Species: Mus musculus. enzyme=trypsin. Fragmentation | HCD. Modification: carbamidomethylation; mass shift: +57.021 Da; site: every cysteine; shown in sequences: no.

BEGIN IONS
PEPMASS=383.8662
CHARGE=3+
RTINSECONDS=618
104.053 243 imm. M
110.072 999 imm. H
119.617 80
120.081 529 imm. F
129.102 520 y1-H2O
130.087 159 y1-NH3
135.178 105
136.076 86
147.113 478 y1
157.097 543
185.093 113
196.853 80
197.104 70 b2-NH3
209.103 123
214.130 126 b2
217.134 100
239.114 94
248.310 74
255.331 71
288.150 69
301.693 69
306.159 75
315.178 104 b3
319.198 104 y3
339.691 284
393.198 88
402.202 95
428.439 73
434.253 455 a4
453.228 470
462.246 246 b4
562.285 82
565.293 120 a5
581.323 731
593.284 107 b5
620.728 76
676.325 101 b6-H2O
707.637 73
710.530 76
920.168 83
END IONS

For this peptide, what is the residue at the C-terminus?
K, that is, lysine.

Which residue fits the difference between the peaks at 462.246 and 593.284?
The interval measures 131.038 and matches methionine (M), residue mass 131.040.

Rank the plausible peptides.
#1 GRTFMTHATK | confident

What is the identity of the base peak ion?
The peak at m/z 110.072 comes from imm. H, that is, the immonium ion of histidine.

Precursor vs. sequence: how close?
theoretical_mz=383.8660; error=+0.6 ppm.

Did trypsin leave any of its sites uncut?
1, after R2.

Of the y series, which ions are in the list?
y1 and y3.